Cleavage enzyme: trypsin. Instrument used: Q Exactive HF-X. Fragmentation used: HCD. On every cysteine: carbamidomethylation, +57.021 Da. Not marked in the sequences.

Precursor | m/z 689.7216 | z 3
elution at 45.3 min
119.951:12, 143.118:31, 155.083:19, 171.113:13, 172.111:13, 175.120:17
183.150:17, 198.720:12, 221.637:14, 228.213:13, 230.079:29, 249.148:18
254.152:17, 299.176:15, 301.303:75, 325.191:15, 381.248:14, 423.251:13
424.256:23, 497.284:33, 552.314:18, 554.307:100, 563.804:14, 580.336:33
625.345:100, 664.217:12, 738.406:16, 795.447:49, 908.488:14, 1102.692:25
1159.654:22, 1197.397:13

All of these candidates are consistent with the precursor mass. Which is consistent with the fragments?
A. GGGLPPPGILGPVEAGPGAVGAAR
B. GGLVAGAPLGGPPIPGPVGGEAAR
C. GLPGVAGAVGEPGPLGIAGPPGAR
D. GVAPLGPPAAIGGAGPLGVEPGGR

Best fit: C

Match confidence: very strong, 99%
Identified fragments: 175.120: y1, 497.284: y5, 249.148: y5++, 554.307: y6, 625.345: y7, 795.447: y9, 580.336: y13++, 171.113: b2, 325.191: b4, 424.256: b5, 552.314: b7, 908.488: b11, 143.118: a2, 155.083: int. PG, 254.152: int. PGV, 299.176: int. VAGA, 381.248: int. PLGI